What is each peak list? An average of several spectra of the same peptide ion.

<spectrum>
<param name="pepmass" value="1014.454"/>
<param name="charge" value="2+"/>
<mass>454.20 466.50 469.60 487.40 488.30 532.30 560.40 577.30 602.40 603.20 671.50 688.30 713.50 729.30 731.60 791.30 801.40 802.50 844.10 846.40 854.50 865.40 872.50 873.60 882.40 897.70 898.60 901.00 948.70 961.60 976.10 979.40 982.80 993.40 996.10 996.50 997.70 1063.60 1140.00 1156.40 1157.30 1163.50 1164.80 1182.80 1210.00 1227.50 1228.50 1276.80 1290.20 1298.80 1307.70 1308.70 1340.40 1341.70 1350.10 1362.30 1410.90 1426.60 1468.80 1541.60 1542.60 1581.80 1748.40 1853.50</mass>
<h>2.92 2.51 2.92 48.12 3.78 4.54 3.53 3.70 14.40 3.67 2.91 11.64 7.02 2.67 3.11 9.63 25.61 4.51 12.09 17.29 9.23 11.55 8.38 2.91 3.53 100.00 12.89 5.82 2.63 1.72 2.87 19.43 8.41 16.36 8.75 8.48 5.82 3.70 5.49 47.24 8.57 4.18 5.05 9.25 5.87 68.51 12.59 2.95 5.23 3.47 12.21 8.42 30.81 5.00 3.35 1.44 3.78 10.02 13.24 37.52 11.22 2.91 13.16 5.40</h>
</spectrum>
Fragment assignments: y(4) (487.40); y(4) isotope (488.30); a(5) (532.30); b(5) (560.40); y(5) (602.40); b(6) (688.30); y(6)-H2O (713.50); y(13)^2+ (791.30); b(7) (801.40); b(7) isotope (802.50); y(7) (846.40); b(8)-H2O (854.50); b(8) (872.50); b(8) isotope (873.60); y(15)^2+ (897.70); y(16)^2+ (979.40); y(8) (993.40); y(9) (1156.40); y(9) isotope (1157.30); b(10) (1182.80); y(10) (1227.50); y(10) isotope (1228.50); y(11) (1340.40); b(12) (1426.60); y(12) (1468.80); b(13) (1541.60); b(13) isotope (1542.60); y(13) (1581.80)
Best match: AYPDLQIAYM[Oxidation]DEDPQSR - high
Calculated monoisotopic mass: 2026.8942 Da | Intensity explained: 74% | Bonds covered: 11 of 16 | Organism: Schizosaccharomyces pombe | Order not fixed by the main ion series: P3-D4, D11-E12, P14-R17

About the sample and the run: The biological material was derived from Schizosaccharomyces pombe. The peptide ions were fragmented by CID. MS2 resolution: low (0.5 m/z tolerance).